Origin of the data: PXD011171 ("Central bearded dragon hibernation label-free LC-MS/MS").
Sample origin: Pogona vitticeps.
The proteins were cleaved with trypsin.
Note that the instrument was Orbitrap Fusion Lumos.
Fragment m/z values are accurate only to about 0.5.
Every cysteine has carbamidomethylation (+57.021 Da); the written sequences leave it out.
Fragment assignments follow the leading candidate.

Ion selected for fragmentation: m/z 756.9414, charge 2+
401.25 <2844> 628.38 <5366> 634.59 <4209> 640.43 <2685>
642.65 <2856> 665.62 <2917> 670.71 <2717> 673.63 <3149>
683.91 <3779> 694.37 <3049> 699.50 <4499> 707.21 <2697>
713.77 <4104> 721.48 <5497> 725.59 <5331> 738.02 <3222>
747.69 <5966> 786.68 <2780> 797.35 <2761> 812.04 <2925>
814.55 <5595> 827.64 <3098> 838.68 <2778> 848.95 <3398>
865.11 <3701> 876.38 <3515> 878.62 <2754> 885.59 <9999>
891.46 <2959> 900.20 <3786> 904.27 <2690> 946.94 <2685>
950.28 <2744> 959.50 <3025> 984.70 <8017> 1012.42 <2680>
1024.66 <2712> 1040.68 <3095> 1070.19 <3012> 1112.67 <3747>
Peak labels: y8 (814.55), y9 (885.59), y10 (984.70), y11 (1112.67), y14^2 (721.48), b4 (401.25), b6 (628.38), b7 (699.50), b11 (1040.68), b13^2 (634.59), b14^2 (683.91), precursor-H2O^2 (747.69)
Peptide: AEAEKVAGANVKVVK
Est. probability: 0.99
Formula: C66H117N19O21
Explained intensity: 42%
From protein: ATP synthase subunit epsilon, mitochondrial (ATP5F1E, A0A6J0UIW2)
Protein positions: 33-47
Observed mass: 1511.868 Da
Residues whose order the peaks leave open: E2-E4, G8-V11, K12-V13